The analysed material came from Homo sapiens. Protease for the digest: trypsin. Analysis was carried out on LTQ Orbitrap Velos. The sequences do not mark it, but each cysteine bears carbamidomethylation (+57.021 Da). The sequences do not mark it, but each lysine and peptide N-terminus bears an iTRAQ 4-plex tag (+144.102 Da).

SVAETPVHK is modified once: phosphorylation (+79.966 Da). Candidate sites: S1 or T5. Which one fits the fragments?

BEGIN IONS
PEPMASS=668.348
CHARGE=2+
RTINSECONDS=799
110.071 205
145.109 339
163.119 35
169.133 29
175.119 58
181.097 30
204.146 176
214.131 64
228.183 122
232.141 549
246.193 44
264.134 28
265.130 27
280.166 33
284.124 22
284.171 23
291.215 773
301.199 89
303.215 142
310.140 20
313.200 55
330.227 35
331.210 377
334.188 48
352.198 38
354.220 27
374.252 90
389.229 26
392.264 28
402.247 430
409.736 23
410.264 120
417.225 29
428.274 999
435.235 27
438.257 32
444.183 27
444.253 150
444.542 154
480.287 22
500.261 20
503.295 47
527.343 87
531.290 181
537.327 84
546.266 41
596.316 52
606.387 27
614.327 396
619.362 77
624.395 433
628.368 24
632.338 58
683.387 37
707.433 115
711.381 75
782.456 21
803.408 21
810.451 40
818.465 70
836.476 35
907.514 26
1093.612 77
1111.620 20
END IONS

ion(s): b1 at 232.141, b2 at 331.210 and b3 at 402.247 | fits: T5 | does not fit: S1. SVAET(+79.97)PVHK, with T5 as the site.

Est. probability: 99%
Identified fragments: 110.07 = immonium H | 145.11 = cleaved tag | 204.15 = a1 | 232.14 = b1 | 291.22 = y1 | 303.22 = a2 | 313.20 = b2-H2O | 331.21 = b2 | 334.19 = internal PVH | 354.22 = y5-H3PO4++ | 374.25 = a3 | 402.25 = b3 | 410.26 = y2-H2O | 428.27 = y2 | 503.30 = a4 | 527.34 = y3 | 531.29 = b4 | 606.39 = y4-H2O | 614.33 = b5-H3PO4 | 619.36 = precursor-H3PO4++ | 624.40 = y4 | 707.43 = y5-H3PO4 | 711.38 = b6-H3PO4 | 810.45 = b7-H3PO4 | 836.48 = y6-H3PO4 | 907.51 = y7-H3PO4